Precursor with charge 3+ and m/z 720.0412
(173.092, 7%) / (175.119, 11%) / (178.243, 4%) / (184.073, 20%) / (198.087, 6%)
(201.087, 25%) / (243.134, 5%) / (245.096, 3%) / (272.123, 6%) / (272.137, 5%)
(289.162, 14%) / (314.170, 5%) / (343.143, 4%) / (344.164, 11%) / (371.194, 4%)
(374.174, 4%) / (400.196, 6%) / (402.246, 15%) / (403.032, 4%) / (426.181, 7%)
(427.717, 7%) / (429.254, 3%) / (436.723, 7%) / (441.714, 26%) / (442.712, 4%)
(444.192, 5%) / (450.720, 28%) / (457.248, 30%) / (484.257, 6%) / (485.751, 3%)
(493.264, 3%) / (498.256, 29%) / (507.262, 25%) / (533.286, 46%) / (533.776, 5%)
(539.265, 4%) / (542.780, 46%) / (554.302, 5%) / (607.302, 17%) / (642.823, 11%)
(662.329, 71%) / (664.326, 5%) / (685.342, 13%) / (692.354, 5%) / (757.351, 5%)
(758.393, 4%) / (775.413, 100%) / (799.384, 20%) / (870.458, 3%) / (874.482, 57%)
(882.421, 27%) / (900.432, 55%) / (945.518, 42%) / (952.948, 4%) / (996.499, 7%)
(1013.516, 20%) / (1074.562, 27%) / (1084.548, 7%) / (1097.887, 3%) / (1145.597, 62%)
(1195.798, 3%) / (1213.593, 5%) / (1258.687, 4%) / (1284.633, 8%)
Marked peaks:
y6+ 775.413
y5+ 662.329
y10+ 1145.597
y7+ 874.482
b8+ 900.432
y4+ 533.286
y8+ 945.518
b4+ 457.248
b8-H2O+ 882.421
y9+ 1074.562
AE internal 201.087
b7+ 799.384
b9+ 1013.516
y3+ 402.246
y2+ 289.162
b6+ 685.342
y1+ 175.119
b3+ 344.164
b12+ 1284.633
AE-CO internal 173.092
b10+ 1084.548
b9-NH3+ 996.499
AEA internal 272.123
IAE internal 314.170
y2-NH3+ 272.137
b11+ 1213.593
PMNT internal 444.192
IE internal 243.134
b5+ 554.302
y11+ 1258.687
IEM internal 374.174
y6-NH3+ 758.393
PMN internal 343.143
AEAV internal 371.194
b2+ 245.096
a4+ 429.254
Rank 1: M[+15.9949]PVIPMNTIAEAVIEMINR (strong, 95%)
Mods: oxidation on M1
Precursor error: +1.0 ppm
Explained intensity: 71%
Bond coverage: 17 of 18
Protein's organism: Homo sapiens
Precursor neutral mass: 2157.102 Da
Specificity: one end was not made by the enzyme
Order not shown by the fragments: M1-P2

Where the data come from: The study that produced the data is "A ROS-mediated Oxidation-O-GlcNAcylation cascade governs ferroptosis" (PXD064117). The sample material stems from Homo sapiens. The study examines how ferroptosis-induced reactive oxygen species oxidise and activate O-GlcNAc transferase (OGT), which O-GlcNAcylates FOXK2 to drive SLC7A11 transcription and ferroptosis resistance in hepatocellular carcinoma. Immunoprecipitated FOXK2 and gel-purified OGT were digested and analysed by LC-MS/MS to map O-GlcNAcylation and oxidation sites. Proteins were subjected to digestion with trypsin. Fragment spectra were generated by HCD and measured on Orbitrap Fusion Lumos.